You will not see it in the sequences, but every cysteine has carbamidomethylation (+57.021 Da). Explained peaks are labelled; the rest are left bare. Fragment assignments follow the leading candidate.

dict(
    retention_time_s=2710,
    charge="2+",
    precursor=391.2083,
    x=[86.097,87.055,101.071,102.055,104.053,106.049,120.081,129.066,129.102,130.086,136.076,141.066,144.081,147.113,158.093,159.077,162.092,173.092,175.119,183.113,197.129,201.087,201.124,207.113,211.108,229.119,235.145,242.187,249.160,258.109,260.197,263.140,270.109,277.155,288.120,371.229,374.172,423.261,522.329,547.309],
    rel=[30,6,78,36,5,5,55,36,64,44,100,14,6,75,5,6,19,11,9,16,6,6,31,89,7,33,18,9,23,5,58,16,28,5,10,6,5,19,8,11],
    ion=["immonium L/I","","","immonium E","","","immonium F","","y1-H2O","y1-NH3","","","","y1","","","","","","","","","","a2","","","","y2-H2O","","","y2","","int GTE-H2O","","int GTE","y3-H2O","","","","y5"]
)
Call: SFGTELK (probable, 95%)
Mods: none; Calculated mass: 780.4018 Da; Precursor error: +0.4 ppm; Explained intensity: 51%; Protein match: Leucine--tRNA ligase (leuS, Q8RIQ3); Taxon: Fusobacterium nucleatum; Measured neutral mass: 780.402 Da; Stretches of unproven order: S1-F2, G3-E5

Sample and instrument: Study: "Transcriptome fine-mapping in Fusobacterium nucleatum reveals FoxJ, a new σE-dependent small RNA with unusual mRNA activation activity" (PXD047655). Sample: Fusobacterium nucleatum subsp. nucleatum ATCC 23726. Experimental condition: strain: ATCC 23726; material: cells; genome: NZ_CP028109.1. The peptides result from digestion with trypsin. The fragmentation method was HCD, and the measurements were made on Orbitrap Fusion.